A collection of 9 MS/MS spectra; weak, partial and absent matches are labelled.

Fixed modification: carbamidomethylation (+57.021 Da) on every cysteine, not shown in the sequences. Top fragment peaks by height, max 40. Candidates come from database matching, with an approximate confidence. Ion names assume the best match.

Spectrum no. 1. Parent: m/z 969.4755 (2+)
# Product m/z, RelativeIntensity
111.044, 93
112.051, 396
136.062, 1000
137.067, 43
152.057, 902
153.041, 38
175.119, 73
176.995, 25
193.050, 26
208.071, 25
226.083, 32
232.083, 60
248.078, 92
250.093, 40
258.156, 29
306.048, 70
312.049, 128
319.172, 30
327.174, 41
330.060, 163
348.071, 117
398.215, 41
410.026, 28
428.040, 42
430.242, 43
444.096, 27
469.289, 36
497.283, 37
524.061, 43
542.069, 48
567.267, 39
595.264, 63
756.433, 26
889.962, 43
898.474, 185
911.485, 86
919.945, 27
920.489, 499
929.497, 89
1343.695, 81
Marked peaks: 920.49 -> p-H3PO4 2+, 1343.70 -> y14, 175.12 -> y1, 595.26 -> b5, 430.24 -> y4, 327.17 -> b3-H3PO4, 398.22 -> b4-H3PO4, 567.27 -> a5, 497.28 -> b5-H3PO4, 258.16 -> b2, 756.43 -> y7
Top hit: RTS(ph)AVPSSTGASPTKPSAR, high
PTMs: phosphorylation on S3 | Cleavages seen: 5 of 18

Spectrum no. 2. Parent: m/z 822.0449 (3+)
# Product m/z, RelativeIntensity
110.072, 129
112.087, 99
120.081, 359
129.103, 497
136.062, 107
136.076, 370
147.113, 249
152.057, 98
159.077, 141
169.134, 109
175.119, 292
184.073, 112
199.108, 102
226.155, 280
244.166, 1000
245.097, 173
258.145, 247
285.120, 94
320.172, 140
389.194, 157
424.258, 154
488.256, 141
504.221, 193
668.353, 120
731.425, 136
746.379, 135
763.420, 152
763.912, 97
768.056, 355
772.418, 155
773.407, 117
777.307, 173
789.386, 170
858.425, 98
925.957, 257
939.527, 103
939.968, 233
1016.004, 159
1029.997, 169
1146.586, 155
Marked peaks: 244.17 -> y2, 129.10 -> y1-H2O, 136.08 -> Imm-Y, 226.16 -> y2-H2O, 147.11 -> y1, 939.97 -> b17-H3PO4 2+, 504.22 -> b4-H3PO4, 777.31 -> b7-H3PO4, 789.39 -> p-H3PO4 3+, 389.19 -> b3-H3PO4, 424.26 -> y4-CH4SO, 488.26 -> y4, 320.17 -> b2, 112.09 -> Imm-R-NH3, 858.43 -> b16-H3PO4 2+
Top hit: RYS(ph)DSADIAIERPASTYPM(ox)PK, high
PTMs: phosphorylation on S3 and oxidation on M19 | Cleavages seen: 4 of 20

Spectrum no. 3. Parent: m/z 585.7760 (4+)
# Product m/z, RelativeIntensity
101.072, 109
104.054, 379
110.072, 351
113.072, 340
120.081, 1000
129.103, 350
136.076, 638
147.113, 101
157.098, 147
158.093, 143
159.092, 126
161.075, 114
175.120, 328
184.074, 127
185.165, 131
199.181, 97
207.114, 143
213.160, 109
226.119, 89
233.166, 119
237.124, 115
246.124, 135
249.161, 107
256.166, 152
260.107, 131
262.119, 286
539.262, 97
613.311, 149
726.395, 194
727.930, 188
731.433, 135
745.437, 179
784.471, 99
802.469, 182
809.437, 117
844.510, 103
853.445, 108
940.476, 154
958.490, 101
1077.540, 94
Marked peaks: 120.08 -> Imm-F, 136.08 -> Imm-Y, 104.05 -> Imm-M, 110.07 -> Imm-H, 175.12 -> y1, 940.48 -> y8, 158.09 -> y1-NH3, 260.11 -> MQ internal, 161.08 -> a2, 101.07 -> Imm-Q, 853.45 -> y7, 539.26 -> y9 2+, 1077.54 -> y9
Top hit: GMMQFLTYYQHSSGHFHLR, low

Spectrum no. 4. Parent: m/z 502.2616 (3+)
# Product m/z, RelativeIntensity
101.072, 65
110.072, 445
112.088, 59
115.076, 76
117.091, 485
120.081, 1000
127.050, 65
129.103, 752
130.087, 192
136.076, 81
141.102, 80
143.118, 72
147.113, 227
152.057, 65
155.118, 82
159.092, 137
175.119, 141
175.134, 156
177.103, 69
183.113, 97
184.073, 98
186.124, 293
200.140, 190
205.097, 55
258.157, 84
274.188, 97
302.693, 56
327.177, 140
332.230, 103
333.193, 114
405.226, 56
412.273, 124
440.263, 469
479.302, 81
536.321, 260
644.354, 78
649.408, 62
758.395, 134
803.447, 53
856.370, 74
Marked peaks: 120.08 -> Imm-F, 129.10 -> y1-H2O, 440.26 -> b4-H3PO4, 186.12 -> GK internal, 536.32 -> y5, 147.11 -> y1, 130.09 -> y1-NH3, 327.18 -> b3-H3PO4, 758.40 -> b7-H3PO4, 333.19 -> FGK internal, 332.23 -> y3, 258.16 -> b2, 479.30 -> y4, 644.35 -> b6-H3PO4, 856.37 -> b7, 177.10 -> FG-CO internal, 649.41 -> y6, 112.09 -> Imm-R-NH3, 205.10 -> FG internal, 803.45 -> y8-NH3
Top hit: RTS(ph)IFGNLGFGKK, high
PTMs: phosphorylation on S3 | Cleavages seen: 6 of 12

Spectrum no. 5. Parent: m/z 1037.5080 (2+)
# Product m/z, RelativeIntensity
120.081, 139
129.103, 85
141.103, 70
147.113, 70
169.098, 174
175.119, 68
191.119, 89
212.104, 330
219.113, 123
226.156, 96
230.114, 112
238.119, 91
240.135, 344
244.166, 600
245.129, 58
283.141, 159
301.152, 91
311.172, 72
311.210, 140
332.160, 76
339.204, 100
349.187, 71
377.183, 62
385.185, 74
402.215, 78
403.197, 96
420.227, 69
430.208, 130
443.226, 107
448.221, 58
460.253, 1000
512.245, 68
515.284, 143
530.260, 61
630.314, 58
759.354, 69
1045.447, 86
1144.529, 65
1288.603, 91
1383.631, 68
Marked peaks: 244.17 -> y2, 240.14 -> APA internal, 212.10 -> b3-H2O, 515.28 -> y5, 120.08 -> Imm-F, 430.21 -> b5-H2O, 230.11 -> b3, 339.20 -> PAAV internal, 226.16 -> y2-H2O, 301.15 -> VGSG internal, 1288.60 -> y14, 129.10 -> y1-H2O, 311.17 -> APAA internal, 349.19 -> a4, 147.11 -> y1, 420.23 -> a5, 759.35 -> y7, 377.18 -> b4, 448.22 -> b5, 630.31 -> y6
Top hit: GTAFAPAAVGSGSAAVEDGVDPK, high
PTMs: none | Cleavages seen: 9 of 22

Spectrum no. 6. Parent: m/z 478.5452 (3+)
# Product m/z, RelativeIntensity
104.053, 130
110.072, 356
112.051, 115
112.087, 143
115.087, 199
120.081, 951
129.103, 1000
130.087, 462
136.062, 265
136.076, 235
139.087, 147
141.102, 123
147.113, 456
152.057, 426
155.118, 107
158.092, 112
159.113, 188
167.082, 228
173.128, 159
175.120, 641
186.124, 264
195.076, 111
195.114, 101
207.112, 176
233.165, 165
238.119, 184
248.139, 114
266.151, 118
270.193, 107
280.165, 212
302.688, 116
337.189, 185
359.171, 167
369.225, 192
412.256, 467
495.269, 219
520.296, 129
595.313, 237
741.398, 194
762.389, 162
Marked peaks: 175.12 -> y1, 110.07 -> Imm-H, 595.31 -> y4, 112.09 -> Imm-R-NH3, 158.09 -> y1-NH3
Top hit: TTS(ph)PASDVPHWR, very low; alternatively TT(ph)SPASDVPHWR, very low; alternatively T(ph)TSPASDVPHWR, very low; alternatively TTSPAS(ph)DVPHWR, very low

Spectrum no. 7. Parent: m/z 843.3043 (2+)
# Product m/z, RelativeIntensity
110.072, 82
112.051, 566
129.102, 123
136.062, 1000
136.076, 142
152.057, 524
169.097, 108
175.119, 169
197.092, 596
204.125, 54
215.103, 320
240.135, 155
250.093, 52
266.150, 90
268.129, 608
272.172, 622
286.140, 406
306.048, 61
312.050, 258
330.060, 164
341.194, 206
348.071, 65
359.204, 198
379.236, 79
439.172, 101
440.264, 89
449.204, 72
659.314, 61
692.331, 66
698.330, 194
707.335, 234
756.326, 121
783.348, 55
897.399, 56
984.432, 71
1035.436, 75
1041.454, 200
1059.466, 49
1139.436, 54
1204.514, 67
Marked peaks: 272.17 -> y2, 268.13 -> b3-H2O, 197.09 -> b2-H2O, 286.14 -> b3, 215.10 -> b2, 341.19 -> y3-H3PO4, 175.12 -> y1, 136.08 -> Imm-Y, 439.17 -> y3, 440.26 -> y4-H3PO4, 449.20 -> b4, 1139.44 -> y10-H3PO4
Top hit: (ac)-ATAYGS(ph)NSCNVS(ph)PR, low; alternatively (ac)-ATAYGSNS(ph)CNVS(ph)PR, low

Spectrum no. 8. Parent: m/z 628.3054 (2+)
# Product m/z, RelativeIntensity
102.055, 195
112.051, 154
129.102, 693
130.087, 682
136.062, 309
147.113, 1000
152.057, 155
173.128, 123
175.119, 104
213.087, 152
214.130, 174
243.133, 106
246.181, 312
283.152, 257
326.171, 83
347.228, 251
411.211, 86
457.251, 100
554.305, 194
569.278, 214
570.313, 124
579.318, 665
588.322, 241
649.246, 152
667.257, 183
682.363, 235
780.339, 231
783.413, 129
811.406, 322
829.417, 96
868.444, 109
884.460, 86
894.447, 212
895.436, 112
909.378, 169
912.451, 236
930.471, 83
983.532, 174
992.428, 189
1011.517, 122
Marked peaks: 147.11 -> y1, 129.10 -> y1-H2O, 130.09 -> y1-NH3, 579.32 -> p-H3PO4 2+, 811.41 -> b8-H3PO4, 246.18 -> y2, 283.15 -> b3-H3PO4, 347.23 -> y3, 912.45 -> b9-H3PO4, 682.36 -> b7-H3PO4, 780.34 -> b7, 569.28 -> b6-H3PO4, 102.06 -> Imm-E, 992.43 -> b9-H2O, 667.26 -> b6, 214.13 -> b2, 909.38 -> b8, 649.25 -> b6-H2O, 1011.52 -> b10-H3PO4, 243.13 -> LE internal, 411.21 -> b4-H3PO4
Top hit: RGS(ph)QSALETVK, high
PTMs: phosphorylation on S3 | Cleavages seen: 6 of 10

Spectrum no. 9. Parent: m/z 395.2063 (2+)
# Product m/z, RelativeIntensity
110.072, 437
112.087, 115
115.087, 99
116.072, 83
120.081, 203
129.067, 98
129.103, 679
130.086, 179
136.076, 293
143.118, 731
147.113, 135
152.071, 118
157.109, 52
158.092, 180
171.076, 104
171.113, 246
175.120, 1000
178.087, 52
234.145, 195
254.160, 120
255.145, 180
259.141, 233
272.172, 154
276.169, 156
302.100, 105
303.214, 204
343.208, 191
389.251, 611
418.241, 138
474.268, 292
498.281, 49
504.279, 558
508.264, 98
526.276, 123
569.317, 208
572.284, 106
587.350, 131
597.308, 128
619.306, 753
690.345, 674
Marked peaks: 175.12 -> y1, 619.31 -> y5, 143.12 -> a2, 690.35 -> y6, 389.25 -> y3, 504.28 -> y4, 171.11 -> b2, 259.14 -> y2-NH3, 158.09 -> y1-NH3, 276.17 -> y2, 112.09 -> Imm-R-NH3, 302.10 -> ADD internal, 157.11 -> y1-H2O
Top hit: VADDITR, high
PTMs: none | Cleavages seen: 6 of 6

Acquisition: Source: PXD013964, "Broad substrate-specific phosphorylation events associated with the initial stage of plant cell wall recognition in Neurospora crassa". The material is from Neurospora crassa. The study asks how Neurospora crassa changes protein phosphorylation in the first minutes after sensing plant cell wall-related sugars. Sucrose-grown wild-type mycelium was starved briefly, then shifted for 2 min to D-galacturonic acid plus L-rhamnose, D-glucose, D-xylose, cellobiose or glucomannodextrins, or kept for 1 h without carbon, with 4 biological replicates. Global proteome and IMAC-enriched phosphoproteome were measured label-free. Protein cleavage by trypsin. Mass spectrometer: Q Exactive.